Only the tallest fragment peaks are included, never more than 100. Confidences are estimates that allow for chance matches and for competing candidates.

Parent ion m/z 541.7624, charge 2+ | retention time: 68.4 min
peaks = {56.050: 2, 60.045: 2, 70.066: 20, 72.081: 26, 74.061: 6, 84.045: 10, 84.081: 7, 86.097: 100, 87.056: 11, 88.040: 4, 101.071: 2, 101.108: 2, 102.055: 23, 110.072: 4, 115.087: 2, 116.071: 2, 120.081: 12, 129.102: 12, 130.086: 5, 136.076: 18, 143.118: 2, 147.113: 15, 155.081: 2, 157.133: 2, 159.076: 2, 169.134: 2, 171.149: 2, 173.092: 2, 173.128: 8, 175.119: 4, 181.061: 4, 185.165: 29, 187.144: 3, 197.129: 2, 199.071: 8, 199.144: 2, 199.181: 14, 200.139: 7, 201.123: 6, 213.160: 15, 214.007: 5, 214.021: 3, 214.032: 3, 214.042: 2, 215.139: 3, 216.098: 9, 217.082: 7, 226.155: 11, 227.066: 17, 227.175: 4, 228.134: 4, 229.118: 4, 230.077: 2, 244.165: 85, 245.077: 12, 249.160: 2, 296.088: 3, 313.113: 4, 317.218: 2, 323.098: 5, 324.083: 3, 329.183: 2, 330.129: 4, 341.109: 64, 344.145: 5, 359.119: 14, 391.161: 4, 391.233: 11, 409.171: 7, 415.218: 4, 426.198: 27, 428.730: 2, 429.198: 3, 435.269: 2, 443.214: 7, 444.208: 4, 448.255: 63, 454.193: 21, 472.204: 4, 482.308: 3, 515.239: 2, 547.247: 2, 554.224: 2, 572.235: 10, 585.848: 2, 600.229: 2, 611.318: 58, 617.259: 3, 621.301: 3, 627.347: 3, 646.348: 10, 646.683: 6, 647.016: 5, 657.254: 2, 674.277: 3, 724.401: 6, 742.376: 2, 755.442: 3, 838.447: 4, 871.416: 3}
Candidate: EDNLYGFPK - 0.99
Mods: none | Formula: C50H71N11O16 | Monoisotopic mass: 1081.5080 Da | Precursor mass error: +2.1 ppm | Explained intensity: 66% | Cleavages seen: 7 of 8 | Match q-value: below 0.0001 | Protein's organism: Cryptococcus neoformans | Neutral mass: 1081.510 Da | Residues the ladder does not order: E1-D2
Matched peaks: y(1) = 147.113; y(2) = 244.165; y(3) = 391.233; y(4) = 448.255; y(5) = 611.318; y(6) = 724.401; y(7) = 838.447; b(2) = 245.077; b(3) = 359.119; b(4) = 472.204; y(1)-H2O = 129.102; y(1)-NH3 = 130.086; y(2)-H2O = 226.155; b(2)-H2O = 227.066; b(3)-H2O = 341.109; b(4)-H2O = 454.193; b(5)-H2O = 617.259; b(6)-H2O = 674.277; a(1) = 102.055; a(2) = 217.082; a(4) = 444.208; internal NL-CO = 200.139; internal NL = 228.134; internal DN = 230.077; Imm-P = 70.066; Imm-E-H2O = 84.045; Imm-K-NH3 = 84.081; Imm-L/I = 86.097; Imm-N = 87.056; Imm-D = 88.040; Imm-K = 101.108; Imm-F = 120.081; Imm-Y = 136.076

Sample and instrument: Organism: Cryptococcus neoformans VNI. Sample details: strain: clinical isolate 2807 (VNI); material: cytoplasmic protein extract of yeast cells; medium: minimal medium. Protease: trypsin. Spectrometer: Q Exactive HF.